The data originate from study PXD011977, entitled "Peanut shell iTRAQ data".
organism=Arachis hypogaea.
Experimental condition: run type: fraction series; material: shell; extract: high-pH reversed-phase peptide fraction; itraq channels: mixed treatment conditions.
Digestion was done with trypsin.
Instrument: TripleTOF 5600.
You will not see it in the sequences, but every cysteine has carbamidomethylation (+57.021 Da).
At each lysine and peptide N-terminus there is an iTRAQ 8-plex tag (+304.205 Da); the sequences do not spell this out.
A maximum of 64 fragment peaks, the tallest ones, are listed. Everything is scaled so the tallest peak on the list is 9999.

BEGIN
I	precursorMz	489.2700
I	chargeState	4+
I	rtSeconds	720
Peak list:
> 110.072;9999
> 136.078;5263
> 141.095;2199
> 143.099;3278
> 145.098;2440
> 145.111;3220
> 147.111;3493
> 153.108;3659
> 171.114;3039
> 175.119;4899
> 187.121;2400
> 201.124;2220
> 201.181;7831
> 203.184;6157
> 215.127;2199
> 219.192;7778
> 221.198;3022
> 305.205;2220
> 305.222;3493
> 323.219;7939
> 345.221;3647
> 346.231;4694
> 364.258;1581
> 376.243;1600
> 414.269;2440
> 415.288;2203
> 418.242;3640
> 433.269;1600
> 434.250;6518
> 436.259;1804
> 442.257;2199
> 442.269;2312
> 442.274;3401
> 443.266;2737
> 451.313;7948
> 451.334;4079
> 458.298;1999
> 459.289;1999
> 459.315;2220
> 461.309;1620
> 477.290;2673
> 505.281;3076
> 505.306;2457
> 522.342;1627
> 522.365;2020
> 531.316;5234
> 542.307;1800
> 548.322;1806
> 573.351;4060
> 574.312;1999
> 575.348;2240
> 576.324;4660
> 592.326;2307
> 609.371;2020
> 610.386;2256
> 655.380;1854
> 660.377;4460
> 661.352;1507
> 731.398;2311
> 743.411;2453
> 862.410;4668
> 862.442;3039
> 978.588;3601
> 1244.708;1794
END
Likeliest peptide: EAANDGVAVDVSAK, probability 90%
Mods: only the fixed ones | Monoisotopic mass: 1953.0628 Da | Precursor mass error: -6.1 ppm | Explained intensity: 15% | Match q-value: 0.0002 | Protein match: Cytochrome P450 (Ahy_A03g011933, A0A445DS51) | Neutral mass: 1953.051 Da | Stretches of unproven order: N4-G6, V7-S12
Fragment ions:
- 451.313: y1
- 522.342: y2
- 434.250: b1
- 505.281: b2
- 576.324: b3
- 862.410: b6
- 477.290: a2
- 548.322: a3